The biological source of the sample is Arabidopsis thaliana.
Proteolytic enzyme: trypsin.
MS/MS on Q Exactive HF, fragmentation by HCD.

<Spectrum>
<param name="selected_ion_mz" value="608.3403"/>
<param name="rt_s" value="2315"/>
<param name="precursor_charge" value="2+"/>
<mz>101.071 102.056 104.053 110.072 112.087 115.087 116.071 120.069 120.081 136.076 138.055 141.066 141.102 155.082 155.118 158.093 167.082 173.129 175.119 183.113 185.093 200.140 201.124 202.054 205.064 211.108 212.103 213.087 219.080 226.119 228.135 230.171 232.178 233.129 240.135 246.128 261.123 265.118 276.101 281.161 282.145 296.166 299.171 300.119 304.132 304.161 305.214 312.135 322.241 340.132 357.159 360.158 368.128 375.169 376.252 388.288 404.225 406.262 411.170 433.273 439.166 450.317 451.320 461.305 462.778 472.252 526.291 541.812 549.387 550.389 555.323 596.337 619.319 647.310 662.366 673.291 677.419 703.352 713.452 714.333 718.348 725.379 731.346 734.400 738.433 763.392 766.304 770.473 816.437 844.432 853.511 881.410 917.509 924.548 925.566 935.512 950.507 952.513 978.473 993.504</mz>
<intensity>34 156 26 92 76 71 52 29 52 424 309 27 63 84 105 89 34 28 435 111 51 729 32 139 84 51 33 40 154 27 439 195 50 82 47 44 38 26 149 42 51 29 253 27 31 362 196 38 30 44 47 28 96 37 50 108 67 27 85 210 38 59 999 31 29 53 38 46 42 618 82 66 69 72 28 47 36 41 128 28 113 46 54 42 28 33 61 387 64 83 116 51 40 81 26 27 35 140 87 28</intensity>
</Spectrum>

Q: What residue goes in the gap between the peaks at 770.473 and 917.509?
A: With a residue mass of 147.035, methionine (M) with oxidation matches the gap of 147.036.

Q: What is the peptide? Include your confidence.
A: NIAM(ox)GYVK(tmtpro)
Confidence: secure, 99%

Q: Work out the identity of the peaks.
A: 451.320 -> y1; 200.140 -> a2; 550.389 -> y2; 228.135 -> b2; 136.076 -> imm. Y; 770.473 -> y4; 299.171 -> b3; 305.214 -> intact tag; 276.101 -> int(AM(ox)G); 713.452 -> y3; 853.511 -> y5-CH4SO; 368.128 -> int(M(ox)GY); 924.548 -> y6-CH4SO; 282.145 -> b3-NH3; 211.108 -> b2-NH3; 281.161 -> b3-H2O; 917.509 -> y5; 439.166 -> int(AM(ox)GY); 104.053 -> imm. M

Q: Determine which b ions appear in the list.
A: b2 and b3.

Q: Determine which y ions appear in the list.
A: y1, y2, y3, y4 and y5.

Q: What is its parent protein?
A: Aminomethyltransferase, mitochondrial (GDCST, O65396), residues 364 to 371; it is shared, with other genes numbering 1.

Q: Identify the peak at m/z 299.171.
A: The m/z 299.171 peak is b3, meaning the first 3 residues (NIA), charge 1+.